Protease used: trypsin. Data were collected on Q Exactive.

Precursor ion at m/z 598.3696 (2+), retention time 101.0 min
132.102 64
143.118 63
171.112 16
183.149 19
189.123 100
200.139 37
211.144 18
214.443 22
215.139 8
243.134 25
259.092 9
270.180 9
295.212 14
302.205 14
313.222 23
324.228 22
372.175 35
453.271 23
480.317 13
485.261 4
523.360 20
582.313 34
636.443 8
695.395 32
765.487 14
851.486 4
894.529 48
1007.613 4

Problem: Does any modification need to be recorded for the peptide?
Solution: Negative.

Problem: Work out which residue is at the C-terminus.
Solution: Leucine or isoleucine, symbol L/I.

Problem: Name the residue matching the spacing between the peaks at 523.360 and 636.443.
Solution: Gap of 113.083 observed, consistent with residue mass 113.084 for leucine or isoleucine (L/I).

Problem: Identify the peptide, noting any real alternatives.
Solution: AKLPILEELGL
Reliability: almost certain
Not ruled out: none in contention

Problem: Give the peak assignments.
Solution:
- 132.102: y(1)
- 189.123: y(2)
- 302.205: y(3)
- 200.139: b(2)
- 313.222: b(3)
- 523.360: b(5)
- 636.443: b(6)
- 765.487: b(7)
- 894.529: b(8)
- 1007.613: b(9)
- 171.112: y(2)-H2O
- 295.212: b(3)-H2O
- 183.149: int(LP-CO)
- 211.144: int(LP)
- 215.139: int(LE-CO)
- 243.134: int(LE)
- 259.092: int(EE)
- 324.228: int(LPI)
- 372.175: int(LEE)
- 453.271: int(PILE)
- 485.261: int(ILEE)
- 582.313: int(PILEE)
- 695.395: int(PILEEL)

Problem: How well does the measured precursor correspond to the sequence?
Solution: Calculated m/z: 598.3685; error: +1.9 ppm.

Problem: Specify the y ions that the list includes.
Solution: y1, y2 and y3.

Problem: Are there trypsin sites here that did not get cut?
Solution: 1, namely after K2.

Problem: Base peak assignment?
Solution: At m/z 189.123 the ion is y(2), which denotes the last 2 residues (GL), charge 1+.